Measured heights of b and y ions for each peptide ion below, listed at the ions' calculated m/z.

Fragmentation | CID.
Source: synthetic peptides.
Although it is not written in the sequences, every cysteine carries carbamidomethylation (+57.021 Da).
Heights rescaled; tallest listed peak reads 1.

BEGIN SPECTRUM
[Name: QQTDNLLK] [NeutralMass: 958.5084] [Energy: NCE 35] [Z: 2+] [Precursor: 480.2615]
- 147.113,0.33 y1
- 260.197,0.50 y2
- 373.281,0.33 y3
- 487.324,0.33 y4
- 602.351,0.50 y5
- 703.398,1.00 y6
END SPECTRUM

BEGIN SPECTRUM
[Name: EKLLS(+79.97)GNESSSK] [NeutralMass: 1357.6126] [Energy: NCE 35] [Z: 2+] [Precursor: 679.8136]
- 234.145,0.05 y2
- 258.145,0.15 b2
- 321.177,0.03 y3
- 326.151,0.02 y6^2+
- 354.670,0.03 b6^2+
- 371.229,0.18 b3
- 408.209,0.23 y4
- 438.161,0.03 y8^2+
- 476.213,0.03 b8^2+
- 484.313,0.27 b4
- 494.703,0.02 y9^2+
- 519.729,0.06 b9^2+
- 537.251,0.11 y5
- 551.245,0.25 y10^2+
- 563.245,0.06 b10^2+
- 606.761,0.02 b11^2+
- 615.292,0.05 y11^2+
- 651.294,1.00 y6
- 708.316,0.48 y7
- 822.376,0.04 b7
- 875.314,0.40 y8
- 951.418,0.04 b8
- 988.398,0.09 y9
- 1038.450,0.02 b9
- 1101.482,0.20 y10
- 1125.482,0.03 b10
- 1212.514,0.06 b11
- 1229.577,0.05 y11
END SPECTRUM

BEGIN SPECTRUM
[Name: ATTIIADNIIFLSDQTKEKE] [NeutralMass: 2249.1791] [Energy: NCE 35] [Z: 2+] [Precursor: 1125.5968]
- 387.224,0.10 b4
- 405.198,0.06 y3
- 500.308,0.05 b5
- 533.293,0.11 y4
- 571.345,0.04 b6
- 634.341,0.11 y5
- 669.351,0.05 y11^2+
- 686.372,0.08 b7
- 725.893,0.04 y12^2+
- 762.399,0.31 y6
- 782.914,0.13 y13^2+
- 800.415,0.10 b8
- 840.428,0.05 y14^2+
- 875.947,0.19 y15^2+
- 877.426,0.43 y7
- 913.499,0.38 b9
- 923.501,0.04 b17^2+
- 932.489,0.25 y16^2+
- 964.458,0.89 y8
- 989.031,0.10 y17^2+
- 1026.583,0.19 b10
- 1039.554,0.17 y18^2+
- 1052.070,0.03 b19^2+
- 1077.542,0.80 y9
- 1090.078,0.05 y19^2+
- 1173.651,0.11 b11
- 1224.611,1.00 y10
- 1286.735,0.11 b12
- 1337.695,0.89 y11
- 1373.767,0.04 b13
- 1450.779,0.14 y12
- 1488.794,0.05 b14
- 1564.822,0.46 y13
- 1616.853,0.03 b15
- 1679.849,0.23 y14
- 1717.901,0.07 b16
- 1750.886,0.35 y15
- 1845.996,0.04 b17
- 1863.970,0.13 y16
- 1975.038,0.09 b18
- 1977.054,0.06 y17
END SPECTRUM

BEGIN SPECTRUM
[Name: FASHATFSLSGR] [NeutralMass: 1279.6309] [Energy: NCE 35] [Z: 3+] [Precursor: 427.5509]
- 160.090,0.01 y3^2+
- 175.119,0.05 y1
- 216.632,0.09 y4^2+
- 219.113,0.07 b2
- 232.140,0.17 y2
- 257.624,0.02 b5^2+
- 260.148,0.12 y5^2+
- 306.145,0.01 b3
- 308.148,0.03 b6^2+
- 319.172,1.00 y3
- 333.682,0.11 y6^2+
- 381.682,0.17 b7^2+
- 384.206,0.09 y7^2+
- 419.725,0.14 y8^2+
- 432.257,0.17 y4
- 443.204,0.02 b4
- 481.740,0.21 b9^2+
- 488.254,0.03 y9^2+
- 514.241,0.05 b5
- 519.289,0.45 y5
- 525.256,0.09 b10^2+
- 531.770,0.31 y10^2+
- 553.767,0.01 b11^2+
- 567.289,0.18 y11^2+
- 615.289,0.10 b6
- 666.357,0.08 y6
- 762.357,0.12 b7
- 767.405,0.01 y7
- 849.389,0.09 b8
END SPECTRUM

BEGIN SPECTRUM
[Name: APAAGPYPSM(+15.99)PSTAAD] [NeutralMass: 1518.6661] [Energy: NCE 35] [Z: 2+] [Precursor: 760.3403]
- 311.171,0.05 b4
- 561.251,0.73 y6
- 628.309,0.61 b7
- 708.287,0.09 y7
- 725.362,0.05 b8
- 812.394,0.07 b9
- 892.372,0.52 y9
- 959.429,1.00 b10
- 1143.514,0.07 b12
- 1209.509,0.09 y12
- 1244.562,0.14 b13
- 1280.546,0.05 y13
- 1315.599,0.07 b14
END SPECTRUM

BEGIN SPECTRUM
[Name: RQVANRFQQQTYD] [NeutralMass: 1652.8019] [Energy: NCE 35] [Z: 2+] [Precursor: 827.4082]
- 285.167,0.03 b2
- 297.108,0.02 y2
- 363.212,0.03 b6^2+
- 384.235,0.06 b3
- 398.156,0.02 y3
- 436.746,0.02 b7^2+
- 455.272,0.06 b4
- 500.775,0.04 b8^2+
- 526.214,0.04 y4
- 543.254,0.02 y8^2+
- 564.805,0.09 b9^2+
- 569.315,0.10 b5
- 600.276,0.01 y9^2+
- 628.834,0.19 b10^2+
- 635.794,0.04 y10^2+
- 679.358,0.19 b11^2+
- 725.417,0.15 b6
- 749.358,0.05 y12^2+
- 760.889,1.00 b12^2+
- 782.332,0.04 y6
- 872.485,0.03 b7
- 1000.544,0.02 b8
- 1085.501,0.07 y8
- 1199.544,0.03 y9
- 1270.581,0.04 y10
- 1369.650,0.08 y11
- 1497.708,0.10 y12
END SPECTRUM

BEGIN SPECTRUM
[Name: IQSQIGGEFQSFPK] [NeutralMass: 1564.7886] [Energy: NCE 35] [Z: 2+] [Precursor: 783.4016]
- 242.150,0.08 b2
- 244.166,0.08 y2
- 329.182,0.08 b3
- 391.234,0.05 y3
- 441.721,0.01 y7^2+
- 457.241,0.08 b4
- 478.266,0.09 y4
- 555.285,0.02 y10^2+
- 570.325,0.21 b5
- 606.325,0.06 y5
- 627.346,0.05 b6
- 662.830,0.17 y12^2+
- 684.367,0.02 b7
- 726.859,0.06 y13^2+
- 753.393,0.14 y6
- 813.410,0.04 b8
- 882.436,0.05 y7
- 939.457,0.20 y8
- 960.479,0.03 b9
- 996.479,1.00 y9
- 1088.537,0.05 b10
- 1109.563,0.28 y10
- 1175.569,0.04 b11
- 1237.621,0.07 y11
- 1322.638,0.15 b12
- 1324.653,0.48 y12
END SPECTRUM

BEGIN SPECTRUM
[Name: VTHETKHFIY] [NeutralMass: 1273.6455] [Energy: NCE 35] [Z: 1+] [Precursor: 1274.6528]
- 467.225,0.04 b4
- 568.273,0.07 b5
- 579.293,0.02 y4
- 696.367,0.11 b6
- 707.388,0.03 y5
- 808.435,0.05 y6
- 937.478,0.02 y7
- 980.495,0.51 b8
- 1074.537,0.07 y8
- 1093.579,1.00 b9
END SPECTRUM

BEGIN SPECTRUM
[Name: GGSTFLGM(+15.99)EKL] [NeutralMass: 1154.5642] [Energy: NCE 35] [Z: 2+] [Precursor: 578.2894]
- 202.082,0.01 b3
- 260.197,0.08 y2
- 303.130,0.06 b4
- 389.239,0.09 y3
- 427.228,0.08 y7^2+
- 450.198,0.24 b5
- 477.752,0.13 y8^2+
- 512.742,0.63 b10^2+
- 521.268,0.23 y9^2+
- 536.275,0.16 y4
- 549.779,0.49 y10^2+
- 563.282,0.67 b6
- 593.296,1.00 y5
- 620.304,0.05 b7
- 706.380,0.74 y6
- 767.339,0.46 b8
- 853.449,0.36 y7
- 896.382,0.20 b9
- 954.496,0.10 y8
- 1024.477,0.14 b10
END SPECTRUM